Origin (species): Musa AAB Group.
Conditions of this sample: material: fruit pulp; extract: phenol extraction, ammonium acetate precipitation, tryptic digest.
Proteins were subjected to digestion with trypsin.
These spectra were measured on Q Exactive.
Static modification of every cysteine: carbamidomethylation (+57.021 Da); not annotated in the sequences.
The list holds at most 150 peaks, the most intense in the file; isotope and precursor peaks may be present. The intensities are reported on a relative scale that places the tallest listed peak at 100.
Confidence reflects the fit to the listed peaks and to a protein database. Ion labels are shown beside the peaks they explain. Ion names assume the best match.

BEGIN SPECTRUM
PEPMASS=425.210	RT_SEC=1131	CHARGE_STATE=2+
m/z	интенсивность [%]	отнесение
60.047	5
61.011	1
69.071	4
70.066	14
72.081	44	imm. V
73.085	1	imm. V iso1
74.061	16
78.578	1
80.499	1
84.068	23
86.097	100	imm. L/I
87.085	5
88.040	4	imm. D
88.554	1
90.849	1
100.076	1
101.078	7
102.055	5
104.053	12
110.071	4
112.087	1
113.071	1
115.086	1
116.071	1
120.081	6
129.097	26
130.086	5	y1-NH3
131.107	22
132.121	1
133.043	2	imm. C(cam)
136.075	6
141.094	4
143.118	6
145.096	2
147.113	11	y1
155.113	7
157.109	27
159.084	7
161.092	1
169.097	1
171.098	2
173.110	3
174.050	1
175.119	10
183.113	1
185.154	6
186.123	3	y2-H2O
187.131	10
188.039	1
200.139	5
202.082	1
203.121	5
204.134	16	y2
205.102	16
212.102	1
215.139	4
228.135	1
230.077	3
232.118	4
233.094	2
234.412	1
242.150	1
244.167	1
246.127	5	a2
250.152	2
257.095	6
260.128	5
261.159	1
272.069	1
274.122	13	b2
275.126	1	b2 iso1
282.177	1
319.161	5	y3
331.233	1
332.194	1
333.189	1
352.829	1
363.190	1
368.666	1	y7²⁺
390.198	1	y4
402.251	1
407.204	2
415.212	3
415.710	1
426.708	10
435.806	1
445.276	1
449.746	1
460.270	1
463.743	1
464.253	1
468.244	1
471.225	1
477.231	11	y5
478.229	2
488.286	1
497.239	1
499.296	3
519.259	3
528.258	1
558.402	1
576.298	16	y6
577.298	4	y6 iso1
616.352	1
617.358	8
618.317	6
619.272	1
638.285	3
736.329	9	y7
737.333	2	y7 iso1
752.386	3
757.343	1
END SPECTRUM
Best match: ICVSADGK - 99%
Molecular formula: C34H60N10O13S
Neutral mass: 848.405 Da
Stretches of unproven order: none